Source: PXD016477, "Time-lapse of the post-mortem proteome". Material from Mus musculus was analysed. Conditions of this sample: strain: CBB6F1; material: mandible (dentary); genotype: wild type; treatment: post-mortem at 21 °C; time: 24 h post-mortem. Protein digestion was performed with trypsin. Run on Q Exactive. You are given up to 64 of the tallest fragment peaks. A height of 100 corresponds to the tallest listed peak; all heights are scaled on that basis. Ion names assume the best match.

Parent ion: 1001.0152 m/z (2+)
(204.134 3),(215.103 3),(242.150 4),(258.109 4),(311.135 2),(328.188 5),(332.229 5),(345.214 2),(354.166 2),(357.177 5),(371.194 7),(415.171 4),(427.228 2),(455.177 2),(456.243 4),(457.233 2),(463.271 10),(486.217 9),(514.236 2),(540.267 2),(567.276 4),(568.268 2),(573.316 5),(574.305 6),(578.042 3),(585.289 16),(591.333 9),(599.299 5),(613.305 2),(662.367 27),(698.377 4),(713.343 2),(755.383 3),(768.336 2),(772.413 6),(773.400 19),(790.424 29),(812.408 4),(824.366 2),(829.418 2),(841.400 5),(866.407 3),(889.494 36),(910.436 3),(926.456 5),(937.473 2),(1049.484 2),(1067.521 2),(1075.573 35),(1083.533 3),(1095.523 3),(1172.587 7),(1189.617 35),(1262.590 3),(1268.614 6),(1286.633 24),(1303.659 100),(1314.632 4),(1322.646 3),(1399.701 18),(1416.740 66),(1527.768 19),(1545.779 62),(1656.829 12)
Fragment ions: 204.134: y(2) +GK, 332.229: y(3) +K, 463.271: y(4) +M, 591.333: y(5) +Q, 662.367: y(6) +A, 790.424: y(7) +Q, 889.494: y(8) +V, 1075.573: y(9) +W, 1189.617: y(10) +N, 1303.659: y(11) +N, 1416.740: y(12) +I, 1545.779: y(13) +E, 773.400: y(13)²⁺, 215.103: b(2) +VD, 328.188: b(3) +L, 456.243: b(4) +Q, 585.289: b(5) +E, 698.377: b(6) +I, 926.456: b(8) +NN, 574.305: y(5)-NH3, 1172.587: y(10)-NH3, 1286.633: y(11)-NH3, 1527.768: y(13)-H2O, 1656.829: y(14)-NH3, 567.276: b(5)-H2O, 568.268: b(5)-NH3, 1322.646: b(11)-NH3, 242.150: LQ internal, 258.109: QE internal, 357.177: DLQ internal, 371.194: LQE internal, 415.171: NNW internal, 427.228: VQAQ internal, 486.217: DLQE internal
Top candidate: VDLQEINNWVQAQMKGK
Probability correct: 0.99
Alternative assignments: none close
PTMs: none; Elemental formula: C87H141N25O27S; Calculated mass: 2000.0149 Da; Explained intensity: 85%; Bonds covered: 14 of 16; Order not fixed by the main ion series: V1-D2, G16-K17